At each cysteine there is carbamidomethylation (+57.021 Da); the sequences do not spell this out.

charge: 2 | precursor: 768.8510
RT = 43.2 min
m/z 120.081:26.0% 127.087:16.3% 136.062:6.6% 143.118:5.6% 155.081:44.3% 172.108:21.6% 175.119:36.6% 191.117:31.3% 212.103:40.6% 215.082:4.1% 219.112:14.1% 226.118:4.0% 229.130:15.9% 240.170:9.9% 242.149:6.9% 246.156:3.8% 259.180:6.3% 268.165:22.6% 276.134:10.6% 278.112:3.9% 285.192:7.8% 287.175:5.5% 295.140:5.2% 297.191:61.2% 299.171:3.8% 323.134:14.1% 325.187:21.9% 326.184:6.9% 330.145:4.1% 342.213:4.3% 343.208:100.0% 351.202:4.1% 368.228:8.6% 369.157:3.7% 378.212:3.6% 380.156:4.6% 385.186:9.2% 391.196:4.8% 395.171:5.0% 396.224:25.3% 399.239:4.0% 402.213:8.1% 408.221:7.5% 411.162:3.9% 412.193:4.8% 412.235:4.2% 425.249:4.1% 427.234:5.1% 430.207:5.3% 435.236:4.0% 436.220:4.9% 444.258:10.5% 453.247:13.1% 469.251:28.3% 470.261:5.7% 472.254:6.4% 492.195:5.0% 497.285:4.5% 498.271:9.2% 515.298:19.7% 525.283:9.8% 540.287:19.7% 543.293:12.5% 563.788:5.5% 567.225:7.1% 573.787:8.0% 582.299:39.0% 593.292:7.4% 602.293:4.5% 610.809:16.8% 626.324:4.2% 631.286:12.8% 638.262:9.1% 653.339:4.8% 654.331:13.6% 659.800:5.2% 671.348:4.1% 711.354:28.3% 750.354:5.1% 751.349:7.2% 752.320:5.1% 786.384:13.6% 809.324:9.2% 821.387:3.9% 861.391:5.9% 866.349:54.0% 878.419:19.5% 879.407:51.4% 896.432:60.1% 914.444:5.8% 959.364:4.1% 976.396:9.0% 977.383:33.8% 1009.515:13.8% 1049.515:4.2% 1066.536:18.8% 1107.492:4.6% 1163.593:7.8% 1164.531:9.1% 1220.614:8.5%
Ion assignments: y1 = 175.119; y2 = 246.156; y3 = 343.208; y5 = 567.225; y6 = 638.262; y8 = 809.324; y9 = 866.349; y11 = 1107.492; y13^2 = 631.286; y14^2 = 659.800; b2 = 219.112; b3 = 276.134; b5 = 430.207; b6 = 543.293; b7 = 671.348; y2-NH3 = 229.130; y3-NH3 = 326.184; y4-H3PO4 = 412.235; y4-H2O = 492.195; y5-H3PO4 = 469.251; y6-H3PO4 = 540.287; y10-H3PO4 = 896.432; y10-H2O = 976.396; y10-NH3 = 977.383; y11-H3PO4 = 1009.515; y12-H3PO4 = 1066.536; y13-H3PO4 = 1163.593; y13-H3PO4^2 = 582.299; y14-H3PO4 = 1220.614; y14-H3PO4^2 = 610.809; b5-H2O = 412.193; b6-H2O = 525.283; b7-H2O = 653.339; b7-NH3 = 654.331; b8-NH3 = 711.354; a2 = 191.117; a5 = 402.213; a6 = 515.298; int. GP-CO = 127.087; int. GP = 155.081; int. GPG = 212.103; int. LQ = 242.149; int. PGL = 268.165; int. GLQ = 299.171; int. GPGL = 325.187; int. PGLQ = 396.224; int. PGLQG = 453.247; imm F = 120.081
Rank 1: AFGPGLQGGNAGS[Phospho]PAR (confidence 0.99)
Theoretical neutral mass: 1535.6882 Da
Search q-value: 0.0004
Source protein: Filamin-A (Flna, Q8BTM8)
Position in protein: 1072-1087
Observed mass: 1535.687 Da
Residues the ladder does not order: A1-F2, P4-G5, G9-N10, G12-S13

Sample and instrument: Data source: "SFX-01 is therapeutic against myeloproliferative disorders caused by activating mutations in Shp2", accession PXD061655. The sample comes from Mus musculus. The sample: material: CD11b+ myeloid bone marrow cells; genotype: Ptpn11 D61G heterozygous; time: 2 h; medium: serum-free medium; extract: TiO2-enriched phosphopeptides. The digest was prepared with trypsin. Instrument: Q Exactive.